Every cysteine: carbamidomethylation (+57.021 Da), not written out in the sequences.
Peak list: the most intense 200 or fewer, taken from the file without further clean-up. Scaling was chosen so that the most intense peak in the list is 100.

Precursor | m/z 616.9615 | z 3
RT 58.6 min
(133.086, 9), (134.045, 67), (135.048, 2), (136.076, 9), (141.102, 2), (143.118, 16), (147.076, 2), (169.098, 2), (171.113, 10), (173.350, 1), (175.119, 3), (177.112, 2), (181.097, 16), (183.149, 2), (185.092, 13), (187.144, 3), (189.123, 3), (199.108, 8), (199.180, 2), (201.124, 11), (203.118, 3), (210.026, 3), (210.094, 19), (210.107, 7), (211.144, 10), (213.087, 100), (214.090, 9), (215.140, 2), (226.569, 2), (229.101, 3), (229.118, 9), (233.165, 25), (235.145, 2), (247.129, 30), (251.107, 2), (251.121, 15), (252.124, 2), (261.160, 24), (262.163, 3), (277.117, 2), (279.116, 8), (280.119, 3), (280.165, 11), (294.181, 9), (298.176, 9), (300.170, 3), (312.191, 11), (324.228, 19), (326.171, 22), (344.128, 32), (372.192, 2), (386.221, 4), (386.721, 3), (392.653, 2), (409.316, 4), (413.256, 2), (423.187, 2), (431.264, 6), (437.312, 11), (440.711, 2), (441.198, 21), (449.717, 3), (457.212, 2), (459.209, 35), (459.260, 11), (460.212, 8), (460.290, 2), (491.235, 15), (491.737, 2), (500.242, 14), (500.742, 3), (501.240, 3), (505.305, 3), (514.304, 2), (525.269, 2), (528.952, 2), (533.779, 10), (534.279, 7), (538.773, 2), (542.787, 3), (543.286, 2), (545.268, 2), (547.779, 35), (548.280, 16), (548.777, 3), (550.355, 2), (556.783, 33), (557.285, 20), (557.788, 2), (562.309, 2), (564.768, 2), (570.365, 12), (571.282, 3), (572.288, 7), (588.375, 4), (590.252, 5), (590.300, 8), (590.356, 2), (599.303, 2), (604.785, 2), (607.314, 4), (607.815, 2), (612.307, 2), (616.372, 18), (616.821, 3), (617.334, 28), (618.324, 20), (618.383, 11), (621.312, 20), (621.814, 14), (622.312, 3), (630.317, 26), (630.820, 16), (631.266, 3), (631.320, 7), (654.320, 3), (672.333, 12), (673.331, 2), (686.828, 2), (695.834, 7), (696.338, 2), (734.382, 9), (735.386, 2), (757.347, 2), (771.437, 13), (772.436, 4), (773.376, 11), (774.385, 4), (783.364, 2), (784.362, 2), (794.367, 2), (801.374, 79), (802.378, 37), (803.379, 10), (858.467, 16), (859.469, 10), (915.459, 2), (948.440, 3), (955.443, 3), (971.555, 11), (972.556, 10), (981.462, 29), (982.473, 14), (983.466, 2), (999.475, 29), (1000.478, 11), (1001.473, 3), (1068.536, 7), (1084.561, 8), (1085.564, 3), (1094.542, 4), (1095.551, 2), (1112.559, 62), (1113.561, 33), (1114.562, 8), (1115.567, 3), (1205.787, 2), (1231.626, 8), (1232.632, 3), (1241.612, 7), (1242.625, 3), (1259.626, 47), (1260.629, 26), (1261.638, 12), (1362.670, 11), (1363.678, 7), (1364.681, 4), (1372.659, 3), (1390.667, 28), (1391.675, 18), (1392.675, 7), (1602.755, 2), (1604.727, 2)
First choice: GIDRETEPTLFMPDLD
Confidence: almost certain, 99%
Theoretical neutral mass: 1847.8611 Da
Precursor error: +0.8 ppm
Bond coverage: 11 of 15
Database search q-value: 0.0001
Source protein: Photosystem II CP43 reaction center protein (psbC, P09193)
Labelled peaks: 213.087 = internal PD; 801.374 = b_7; 134.045 = y_1; 1112.559 = b_10; 1259.626 = b_11; 802.378 = b_7 13C; 547.779 = b_10-H2O²⁺; 459.209 = y_4; 556.783 = b_10²⁺; 1113.561 = b_10 13C; 344.128 = internal MPD; 247.129 = y_2; 999.475 = b_9; 981.462 = b_9-H2O; 1390.667 = b_12; 1260.629 = b_11 13C; 630.317 = b_11²⁺; 233.165 = internal LF-CO; 261.160 = internal LF; 326.171 = internal PDL; 441.198 = y_4-H2O; 557.285 = b_10²⁺ 13C; 621.312 = b_11-H2O²⁺; 1391.675 = b_12 13C; 630.820 = b_11²⁺ 13C; 181.097 = internal PT-H2O; 143.118 = a_2; 548.280 = b_10-H2O²⁺ 13C; 251.121 = internal FM-CO; 491.235 = b_9-H2O²⁺; 500.242 = b_9²⁺; 621.814 = b_11-H2O²⁺ 13C; 982.473 = b_9-H2O 13C; 185.092 = internal PD-CO; 1261.638 = b_11 13C2; 672.333 = b_6; 773.376 = a_7; 459.260 = internal PTLF; 1000.478 = b_9 13C; 1362.670 = a_12; 312.191 = internal PTL; 171.113 = b_2; 803.379 = b_7 13C2; 214.090 = internal PD 13C; 294.181 = internal PTL-H2O; 229.118 = y_2-H2O; 590.300 = internal PTLFM; 199.108 = internal PT; 1114.562 = b_10 13C2; 1231.626 = a_11; 1084.561 = a_10; 279.116 = internal FM; 460.212 = y_4 13C; 1392.675 = b_12 13C2; 695.834 = b_12²⁺; 631.320 = b_11²⁺ 13C2; 1363.678 = a_12 13C; 1241.612 = b_11-H2O; 590.252 = y_5; 1094.542 = b_10-H2O; 774.385 = a_7 13C; 1364.681 = a_12 13C2; 548.777 = b_10-H2O²⁺ 13C2; 1372.659 = b_12-H2O; 449.717 = b_8²⁺; 500.742 = b_9²⁺ 13C; 187.144 = internal TL-CO; 1085.564 = a_10 13C; 1001.473 = b_9 13C2; 654.320 = b_6-H2O; 1232.632 = a_11 13C; 1242.625 = b_11-H2O 13C; 501.240 = b_9²⁺ 13C2; 280.119 = internal FM 13C; 229.101 = internal MP; 262.163 = internal LF 13C; 571.282 = b_5; 622.312 = b_11-H2O²⁺ 13C2; 1115.567 = b_10 13C3; 1095.551 = b_10-H2O 13C; 696.338 = b_12²⁺ 13C; 215.140 = internal TL; 557.788 = b_10²⁺ 13C2; 673.331 = b_6 13C; 543.286 = a_5; 440.711 = b_8-H2O²⁺; 686.828 = b_12-H2O²⁺; 491.737 = b_9-H2O²⁺ 13C; 457.212 = internal MPDL; 783.364 = b_7-H2O; 135.048 = y_1 13C; 784.362 = b_7-H2O 13C; 252.124 = internal FM-CO 13C; 1602.755 = b_14

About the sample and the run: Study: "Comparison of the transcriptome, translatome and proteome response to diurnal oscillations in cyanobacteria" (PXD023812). Taxon: Synechocystis sp. PCC 6803 substr. GT-I. Conditions of this sample: strain: PCC 6803 substrain GT-I; material: cells; medium: BG-11; setting: turbidostat photobioreactor, artificial day-night light regime, 7% CO2. Digest: trypsin. Instrument: Q Exactive HF; fragmentation: HCD.